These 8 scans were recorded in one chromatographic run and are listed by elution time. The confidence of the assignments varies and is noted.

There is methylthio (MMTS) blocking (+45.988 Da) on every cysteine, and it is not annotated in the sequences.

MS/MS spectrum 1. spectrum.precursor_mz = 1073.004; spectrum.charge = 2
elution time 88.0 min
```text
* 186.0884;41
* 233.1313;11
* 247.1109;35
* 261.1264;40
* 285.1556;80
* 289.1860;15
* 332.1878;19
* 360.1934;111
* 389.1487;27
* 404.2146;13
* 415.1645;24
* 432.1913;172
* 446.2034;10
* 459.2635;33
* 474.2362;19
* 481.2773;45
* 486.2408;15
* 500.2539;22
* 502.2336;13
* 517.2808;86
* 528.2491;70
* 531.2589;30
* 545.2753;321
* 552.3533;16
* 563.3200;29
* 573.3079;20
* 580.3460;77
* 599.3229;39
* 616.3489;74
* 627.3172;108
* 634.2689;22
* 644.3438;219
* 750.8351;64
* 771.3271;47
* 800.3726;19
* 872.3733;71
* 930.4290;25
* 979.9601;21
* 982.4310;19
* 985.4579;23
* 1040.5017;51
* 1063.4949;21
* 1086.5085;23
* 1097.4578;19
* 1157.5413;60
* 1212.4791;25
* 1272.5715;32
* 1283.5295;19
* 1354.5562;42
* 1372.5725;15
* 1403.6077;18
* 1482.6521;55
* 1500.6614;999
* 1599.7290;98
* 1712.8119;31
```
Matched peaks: 289.1860 -> y3; 404.2146 -> y4; 634.2689 -> y6; 771.3271 -> y7; 872.3733 -> y8; 985.4579 -> y9; 1086.5085 -> y10; 1157.5413 -> y11; 1272.5715 -> y12; 1403.6077 -> y13; 1500.6614 -> y14; 750.8351 -> y14++; 1599.7290 -> y15; 800.3726 -> y15++; 1712.8119 -> y16; 930.4290 -> y17++; 979.9601 -> y18++; 186.0884 -> b2; 285.1556 -> b3; 432.1913 -> b4; 545.2753 -> b5; 644.3438 -> b6; 1482.6521 -> y14-H2O; 415.1645 -> b4-NH3; 481.2773 -> b5-CH4SO; 528.2491 -> b5-NH3; 580.3460 -> b6-CH4SO; 627.3172 -> b6-NH3; 517.2808 -> a5; 616.3489 -> a6; 1040.5017 -> parent-CH4SO++; 1063.4949 -> parent-H2O++; 233.1313 -> int. M(ox)L-CO; 247.1109 -> int. VM(ox); 261.1264 -> int. M(ox)L; 360.1934 -> int. VM(ox)L; 459.2635 -> int. VM(ox)LV; 474.2362 -> int. NVM(ox)L
Peptide candidates:
1. ANVM(ox)LVPMDATITHDDDAAK selected as M+1 | 0.99
PTMs: oxidation on M4
Monoisotopic mass: 2142.9926 Da
Backbone bonds with an ion: 15 of 19
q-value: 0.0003

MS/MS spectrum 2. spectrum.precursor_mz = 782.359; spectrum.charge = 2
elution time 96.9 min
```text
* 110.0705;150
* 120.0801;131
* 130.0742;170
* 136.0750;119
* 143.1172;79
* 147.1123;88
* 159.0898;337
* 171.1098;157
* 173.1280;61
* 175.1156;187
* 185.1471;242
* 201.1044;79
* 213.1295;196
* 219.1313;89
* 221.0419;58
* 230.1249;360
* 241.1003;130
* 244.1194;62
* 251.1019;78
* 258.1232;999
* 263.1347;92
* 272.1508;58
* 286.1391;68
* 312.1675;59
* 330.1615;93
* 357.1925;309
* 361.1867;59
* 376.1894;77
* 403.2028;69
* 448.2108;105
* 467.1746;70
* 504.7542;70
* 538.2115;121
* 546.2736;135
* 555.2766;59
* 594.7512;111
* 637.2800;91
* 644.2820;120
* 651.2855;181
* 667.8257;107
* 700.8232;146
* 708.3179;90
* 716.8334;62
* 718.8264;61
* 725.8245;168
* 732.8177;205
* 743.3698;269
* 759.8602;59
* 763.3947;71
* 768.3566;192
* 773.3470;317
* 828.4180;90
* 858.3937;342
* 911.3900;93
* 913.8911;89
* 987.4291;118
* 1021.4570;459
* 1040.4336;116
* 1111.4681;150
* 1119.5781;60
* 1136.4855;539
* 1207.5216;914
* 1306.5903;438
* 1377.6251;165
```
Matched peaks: 743.3698 -> y7; 858.3937 -> y8; 1021.4570 -> y9; 1136.4855 -> y10; 1207.5216 -> y11; 1306.5903 -> y12; 1377.6251 -> y13; 258.1232 -> b2; 357.1925 -> b3; 773.3470 -> parent-H2O++; 286.1391 -> int. VAD; 136.0750 -> imm Y; 159.0898 -> imm W
Peptide candidates:
1. WAVADYDSN(-nh3)GVLDR | 0.70

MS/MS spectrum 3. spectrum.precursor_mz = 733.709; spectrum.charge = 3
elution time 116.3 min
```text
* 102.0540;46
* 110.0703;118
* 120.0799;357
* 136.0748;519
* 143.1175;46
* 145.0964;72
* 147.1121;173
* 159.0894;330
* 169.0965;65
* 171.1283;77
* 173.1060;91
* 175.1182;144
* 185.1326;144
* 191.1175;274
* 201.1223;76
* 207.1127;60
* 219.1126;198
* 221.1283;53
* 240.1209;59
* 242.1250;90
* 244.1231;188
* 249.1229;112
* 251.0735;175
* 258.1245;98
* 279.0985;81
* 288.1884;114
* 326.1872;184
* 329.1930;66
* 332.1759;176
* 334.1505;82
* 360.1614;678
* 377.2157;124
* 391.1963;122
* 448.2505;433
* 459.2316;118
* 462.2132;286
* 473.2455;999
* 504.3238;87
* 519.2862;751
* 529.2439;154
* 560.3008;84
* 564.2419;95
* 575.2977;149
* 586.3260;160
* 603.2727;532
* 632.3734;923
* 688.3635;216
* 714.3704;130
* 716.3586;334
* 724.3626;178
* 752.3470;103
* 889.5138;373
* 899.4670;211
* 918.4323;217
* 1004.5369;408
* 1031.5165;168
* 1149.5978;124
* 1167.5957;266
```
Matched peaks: 175.1182 -> y1; 377.2157 -> y3; 448.2505 -> y4; 519.2862 -> y5; 632.3734 -> y6; 889.5138 -> y9; 1004.5369 -> y10; 1167.5957 -> y11; 219.1126 -> b2; 564.2419 -> b6; 918.4323 -> b10; 1031.5165 -> b11; 1149.5978 -> y11-H2O; 575.2977 -> y11-H2O++; 191.1175 -> a2; 201.1223 -> int. SL; 279.0985 -> int. YD; 120.0799 -> imm F; 136.0748 -> imm Y
Peptide candidates:
1. AFSNGSPSLGLYDGTVLAATTR selected as M+1 | 0.99
PTMs: none
Monoisotopic mass: 2197.1015 Da
Backbone bonds with an ion: 11 of 21
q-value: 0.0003

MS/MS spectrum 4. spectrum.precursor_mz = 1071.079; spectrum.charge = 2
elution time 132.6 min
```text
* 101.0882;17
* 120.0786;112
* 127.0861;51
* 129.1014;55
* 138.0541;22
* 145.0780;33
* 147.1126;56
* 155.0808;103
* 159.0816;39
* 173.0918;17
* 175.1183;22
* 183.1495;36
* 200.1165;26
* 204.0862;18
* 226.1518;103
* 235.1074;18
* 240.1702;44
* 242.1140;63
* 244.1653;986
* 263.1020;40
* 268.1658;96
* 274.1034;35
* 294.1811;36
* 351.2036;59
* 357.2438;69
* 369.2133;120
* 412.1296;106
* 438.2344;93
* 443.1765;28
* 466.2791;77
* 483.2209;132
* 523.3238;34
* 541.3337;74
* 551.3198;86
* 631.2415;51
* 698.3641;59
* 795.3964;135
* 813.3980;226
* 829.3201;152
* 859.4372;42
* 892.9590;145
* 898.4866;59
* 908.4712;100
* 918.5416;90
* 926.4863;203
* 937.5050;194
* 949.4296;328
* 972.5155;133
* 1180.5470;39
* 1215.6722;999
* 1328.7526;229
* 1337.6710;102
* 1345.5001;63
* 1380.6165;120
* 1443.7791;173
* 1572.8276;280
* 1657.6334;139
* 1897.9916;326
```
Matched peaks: 147.1126 -> y1; 244.1653 -> y2; 918.5416 -> y7; 1215.6722 -> y10; 1328.7526 -> y11; 1443.7791 -> y12; 1572.8276 -> y13; 937.5050 -> y16++; 155.0808 -> b2; 268.1658 -> b3; 369.2133 -> b4; 698.3641 -> b7; 813.3980 -> b8; 926.4863 -> b9; 892.9590 -> b16++; 1897.9916 -> b17; 129.1014 -> y1-H2O; 351.2036 -> b4-H2O; 438.2344 -> b5-H2O; 551.3198 -> b6-H2O; 795.3964 -> b8-H2O; 908.4712 -> b9-H2O; 127.0861 -> a2; 240.1702 -> a3; 898.4866 -> a9
Peptide candidates:
1. GPITSIEDIPAEYRELIPK | 0.99
PTMs: none
Monoisotopic mass: 2140.1416 Da
Backbone bonds with an ion: 11 of 18
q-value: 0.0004

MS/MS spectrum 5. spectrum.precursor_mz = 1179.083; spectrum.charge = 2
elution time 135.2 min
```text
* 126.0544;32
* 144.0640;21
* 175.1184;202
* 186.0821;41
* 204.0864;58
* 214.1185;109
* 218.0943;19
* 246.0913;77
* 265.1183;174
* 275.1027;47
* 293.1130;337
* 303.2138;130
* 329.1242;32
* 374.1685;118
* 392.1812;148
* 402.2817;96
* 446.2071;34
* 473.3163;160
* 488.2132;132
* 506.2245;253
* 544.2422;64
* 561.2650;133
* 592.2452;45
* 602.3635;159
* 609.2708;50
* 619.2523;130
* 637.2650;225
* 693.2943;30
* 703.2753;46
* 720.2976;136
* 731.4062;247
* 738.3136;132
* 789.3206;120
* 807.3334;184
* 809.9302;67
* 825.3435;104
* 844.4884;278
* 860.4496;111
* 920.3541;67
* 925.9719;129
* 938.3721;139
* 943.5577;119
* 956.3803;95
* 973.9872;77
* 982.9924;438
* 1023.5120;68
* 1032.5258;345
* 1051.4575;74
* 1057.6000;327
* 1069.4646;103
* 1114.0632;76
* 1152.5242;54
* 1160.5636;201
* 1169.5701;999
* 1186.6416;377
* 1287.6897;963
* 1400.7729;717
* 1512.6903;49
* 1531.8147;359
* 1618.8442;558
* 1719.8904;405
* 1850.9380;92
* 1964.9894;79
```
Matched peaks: 175.1184 -> y1; 303.2138 -> y2; 402.2817 -> y3; 473.3163 -> y4; 602.3635 -> y5; 731.4062 -> y6; 844.4884 -> y7; 943.5577 -> y8; 1057.6000 -> y9; 1186.6416 -> y10; 1287.6897 -> y11; 1400.7729 -> y12; 1531.8147 -> y13; 1618.8442 -> y14; 809.9302 -> y14++; 1719.8904 -> y15; 860.4496 -> y15++; 1850.9380 -> y16; 925.9719 -> y16++; 1964.9894 -> y17; 982.9924 -> y17++; 1032.5258 -> y18++; 1114.0632 -> y19++; 293.1130 -> b2; 392.1812 -> b3; 506.2245 -> b4; 637.2650 -> b5; 738.3136 -> b6; 825.3435 -> b7; 956.3803 -> b8; 1069.4646 -> b9; 973.9872 -> y17-H2O++; 1023.5120 -> y18-H2O++; 275.1027 -> b2-H2O; 374.1685 -> b3-H2O; 488.2132 -> b4-H2O; 619.2523 -> b5-H2O; 720.2976 -> b6-H2O; 807.3334 -> b7-H2O; 938.3721 -> b8-H2O; 1051.4575 -> b9-H2O; 265.1183 -> a2; 609.2708 -> a5; 1169.5701 -> parent-H2O++; 214.1185 -> int. VN; 218.0943 -> int. NM-CO; 246.0913 -> int. NM; 446.2071 -> int. VNMT
Peptide candidates:
1. EYVNMTSMLTENVIEEAVKR selected as M+1 | 0.99
PTMs: none
Monoisotopic mass: 2355.1450 Da
Backbone bonds with an ion: 19 of 19
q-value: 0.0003

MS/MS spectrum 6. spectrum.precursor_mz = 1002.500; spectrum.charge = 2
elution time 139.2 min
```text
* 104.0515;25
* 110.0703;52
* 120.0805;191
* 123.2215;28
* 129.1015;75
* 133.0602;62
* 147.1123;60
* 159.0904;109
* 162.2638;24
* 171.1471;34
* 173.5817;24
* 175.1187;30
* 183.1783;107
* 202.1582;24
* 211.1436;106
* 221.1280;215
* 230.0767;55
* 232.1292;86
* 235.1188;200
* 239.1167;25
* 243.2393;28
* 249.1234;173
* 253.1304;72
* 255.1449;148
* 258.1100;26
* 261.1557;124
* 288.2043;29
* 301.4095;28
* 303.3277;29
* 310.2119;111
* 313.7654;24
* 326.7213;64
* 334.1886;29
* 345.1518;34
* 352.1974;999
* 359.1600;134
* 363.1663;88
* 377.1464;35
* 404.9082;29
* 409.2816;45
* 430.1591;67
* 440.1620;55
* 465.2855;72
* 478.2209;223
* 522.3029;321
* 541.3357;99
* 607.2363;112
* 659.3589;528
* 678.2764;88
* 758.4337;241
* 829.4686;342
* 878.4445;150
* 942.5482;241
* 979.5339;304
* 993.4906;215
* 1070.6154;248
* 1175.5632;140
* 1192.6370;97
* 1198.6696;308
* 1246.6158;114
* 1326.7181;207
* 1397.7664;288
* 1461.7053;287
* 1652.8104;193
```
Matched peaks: 255.1449 -> y2; 352.1974 -> y3; 465.2855 -> y4; 522.3029 -> y5; 659.3589 -> y6; 758.4337 -> y7; 829.4686 -> y8; 942.5482 -> y9; 1070.6154 -> y10; 1198.6696 -> y11; 1326.7181 -> y12; 1397.7664 -> y13; 878.4445 -> y16++; 249.1234 -> b2; 363.1663 -> b3; 607.2363 -> b5; 678.2764 -> b6; 1652.8104 -> b15; 334.1886 -> y3-H2O; 345.1518 -> b3-H2O; 221.1280 -> a2; 993.4906 -> parent-H2O++; 211.1436 -> int. LP; 230.0767 -> int. ND; 235.1188 -> int. PH; 377.1464 -> int. FND; 430.1591 -> int. NDEA; 110.0703 -> imm H; 120.0805 -> imm F
Peptide candidates:
1. TFNDEAQQQLAVHGLPHV | 0.99
PTMs: none
Monoisotopic mass: 2002.9861 Da
Backbone bonds with an ion: 14 of 17
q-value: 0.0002

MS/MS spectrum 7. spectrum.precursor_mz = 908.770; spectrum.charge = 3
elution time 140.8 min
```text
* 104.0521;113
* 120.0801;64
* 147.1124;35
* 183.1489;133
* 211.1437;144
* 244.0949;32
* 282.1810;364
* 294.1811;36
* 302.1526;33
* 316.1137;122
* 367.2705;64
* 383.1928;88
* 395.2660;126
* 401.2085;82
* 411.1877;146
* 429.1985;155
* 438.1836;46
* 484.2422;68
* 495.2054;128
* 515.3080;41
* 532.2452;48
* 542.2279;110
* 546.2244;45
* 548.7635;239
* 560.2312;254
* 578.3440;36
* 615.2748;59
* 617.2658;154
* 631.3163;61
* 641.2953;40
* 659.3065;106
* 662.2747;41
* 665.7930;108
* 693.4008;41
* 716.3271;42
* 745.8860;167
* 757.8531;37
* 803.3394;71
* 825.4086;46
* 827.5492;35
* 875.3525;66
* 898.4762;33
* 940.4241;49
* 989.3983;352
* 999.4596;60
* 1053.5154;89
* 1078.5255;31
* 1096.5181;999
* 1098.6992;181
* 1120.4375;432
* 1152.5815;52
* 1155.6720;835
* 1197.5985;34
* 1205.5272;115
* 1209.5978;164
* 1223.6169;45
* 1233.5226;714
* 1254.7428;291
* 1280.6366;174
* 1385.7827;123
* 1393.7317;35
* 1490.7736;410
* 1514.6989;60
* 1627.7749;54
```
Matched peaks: 147.1124 -> y1; 294.1811 -> y2; 825.4086 -> y7; 999.4596 -> y9; 1096.5181 -> y10; 548.7635 -> y10++; 1209.5978 -> y11; 1280.6366 -> y12; 1393.7317 -> y13; 1490.7736 -> y14; 745.8860 -> y14++; 615.2748 -> b5; 875.3525 -> b7; 438.1836 -> b7++; 989.3983 -> b8; 495.2054 -> b8++; 1120.4375 -> b9; 1233.5226 -> b10; 617.2658 -> b10++; 665.7930 -> b11++; 1514.6989 -> b13; 757.8531 -> b13++; 1627.7749 -> b14; 1205.5272 -> a10; 183.1489 -> int. LP-CO; 211.1437 -> int. LP; 244.0949 -> int. EN; 282.1810 -> int. PIA; 395.2660 -> int. LPIA; 104.0521 -> imm M; 120.0801 -> imm F
Peptide candidates:
1. RDVEDMENMLPIALPSSSELSDFK selected as M+1 | 0.99
PTMs: none
Monoisotopic mass: 2722.2830 Da
Backbone bonds with an ion: 13 of 23
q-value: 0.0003

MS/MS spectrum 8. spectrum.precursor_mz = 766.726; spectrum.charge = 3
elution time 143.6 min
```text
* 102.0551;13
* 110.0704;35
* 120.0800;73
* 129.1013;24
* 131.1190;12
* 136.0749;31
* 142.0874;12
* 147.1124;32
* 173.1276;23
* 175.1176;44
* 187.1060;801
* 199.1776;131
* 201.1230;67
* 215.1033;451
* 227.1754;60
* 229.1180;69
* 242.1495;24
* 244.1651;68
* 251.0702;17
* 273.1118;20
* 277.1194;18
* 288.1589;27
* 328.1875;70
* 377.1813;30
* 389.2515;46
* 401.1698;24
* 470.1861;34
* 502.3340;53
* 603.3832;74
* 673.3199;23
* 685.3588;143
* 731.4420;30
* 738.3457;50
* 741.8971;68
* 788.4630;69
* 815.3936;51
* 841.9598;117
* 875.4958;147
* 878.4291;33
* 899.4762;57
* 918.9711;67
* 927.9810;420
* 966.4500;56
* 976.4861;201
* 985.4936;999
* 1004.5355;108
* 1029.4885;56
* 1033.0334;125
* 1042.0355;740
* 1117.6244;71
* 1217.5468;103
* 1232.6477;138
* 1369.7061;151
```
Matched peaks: 175.1176 -> y1; 389.2515 -> y3; 502.3340 -> y4; 603.3832 -> y5; 731.4420 -> y6; 788.4630 -> y7; 875.4958 -> y8; 1004.5355 -> y9; 1117.6244 -> y10; 1232.6477 -> y11; 1369.7061 -> y12; 685.3588 -> y12++; 741.8971 -> y13++; 841.9598 -> y15++; 899.4762 -> y16++; 927.9810 -> y17++; 985.4936 -> y18++; 1042.0355 -> y19++; 215.1033 -> b2; 328.1875 -> b3; 918.9711 -> y17-H2O++; 976.4861 -> y18-H2O++; 1033.0334 -> y19-H2O++; 187.1060 -> a2; 173.1276 -> int. SL-CO; 201.1230 -> int. SL; 227.1754 -> int. LL; 229.1180 -> int. ID; 401.1698 -> int. IDGD; 102.0551 -> imm E; 110.0704 -> imm H
Peptide candidates:
1. DVIDGDSLLHDLESGQTLTLR selected as M+1 | 0.99
PTMs: none
Monoisotopic mass: 2296.1547 Da
Backbone bonds with an ion: 17 of 20
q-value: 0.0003

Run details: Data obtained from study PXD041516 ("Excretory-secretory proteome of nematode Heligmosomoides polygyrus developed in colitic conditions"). The sample is from Heligmosomoides polygyrus bakeri. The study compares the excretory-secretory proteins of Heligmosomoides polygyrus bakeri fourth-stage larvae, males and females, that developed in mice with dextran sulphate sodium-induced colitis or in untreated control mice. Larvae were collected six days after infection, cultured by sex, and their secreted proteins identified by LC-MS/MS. The sample: material: excretory-secretory products; time: L4 stage (6 days post infection). Digest: trypsin. The data come from LTQ Orbitrap Elite.